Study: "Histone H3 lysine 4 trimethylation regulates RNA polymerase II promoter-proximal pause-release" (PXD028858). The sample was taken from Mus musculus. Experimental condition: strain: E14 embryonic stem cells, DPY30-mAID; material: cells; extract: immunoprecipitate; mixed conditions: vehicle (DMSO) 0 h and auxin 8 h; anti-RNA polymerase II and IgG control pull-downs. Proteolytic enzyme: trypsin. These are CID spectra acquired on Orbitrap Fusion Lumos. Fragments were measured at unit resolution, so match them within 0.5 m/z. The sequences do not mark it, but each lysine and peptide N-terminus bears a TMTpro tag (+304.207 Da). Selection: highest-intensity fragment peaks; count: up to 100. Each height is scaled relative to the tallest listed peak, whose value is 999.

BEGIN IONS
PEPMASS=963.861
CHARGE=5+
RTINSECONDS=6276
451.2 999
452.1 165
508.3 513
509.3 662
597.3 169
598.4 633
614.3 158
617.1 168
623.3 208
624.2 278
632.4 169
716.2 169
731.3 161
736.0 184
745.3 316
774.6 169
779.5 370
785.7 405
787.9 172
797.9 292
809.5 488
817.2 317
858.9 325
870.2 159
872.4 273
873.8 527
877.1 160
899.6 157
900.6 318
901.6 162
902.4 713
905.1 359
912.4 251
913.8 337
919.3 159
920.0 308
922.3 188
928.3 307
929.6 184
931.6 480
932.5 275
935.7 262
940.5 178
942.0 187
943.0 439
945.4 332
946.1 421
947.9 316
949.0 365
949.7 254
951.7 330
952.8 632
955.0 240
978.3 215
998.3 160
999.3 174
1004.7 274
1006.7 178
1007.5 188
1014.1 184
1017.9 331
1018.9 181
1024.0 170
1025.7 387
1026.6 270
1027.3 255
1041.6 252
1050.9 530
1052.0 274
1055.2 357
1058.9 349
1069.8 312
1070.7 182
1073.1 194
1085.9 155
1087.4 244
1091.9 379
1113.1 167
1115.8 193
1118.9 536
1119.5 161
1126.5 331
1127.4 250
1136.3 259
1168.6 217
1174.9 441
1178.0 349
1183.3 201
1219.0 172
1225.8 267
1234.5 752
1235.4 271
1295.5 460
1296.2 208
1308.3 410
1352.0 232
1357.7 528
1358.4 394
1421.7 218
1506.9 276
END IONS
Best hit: DYGPRPDADSESDNSDNNTIFVQGLGEGVSTDQVGEFFK (90%)
Elemental formula: C195[13C]14H314N50[15N]4O76
Calculated monoisotopic mass: 4814.2717 Da
Matched intensity: 21%
Backbone bonds with an ion: 12 of 38
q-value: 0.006
Protein: TAF15 RNA polymerase II, TATA box binding protein (TBP)-associated factor (Taf15, Q8BQ46)
Precursor neutral mass: 4814.269 Da
Peak assignments:
m/z 451.2: y1
m/z 452.1: y1 13C
m/z 598.4: y2
m/z 745.3: y3
m/z 797.9: b12 2+
m/z 912.4: b14 2+
m/z 931.6: y5
m/z 932.5: y5 13C
m/z 1174.9: y19 2+
m/z 1178.0: b19 2+
m/z 1234.5: b20 2+
m/z 1308.3: b21 2+
m/z 1357.7: b22 2+
m/z 1421.7: b23 2+
m/z 1506.9: b25 2+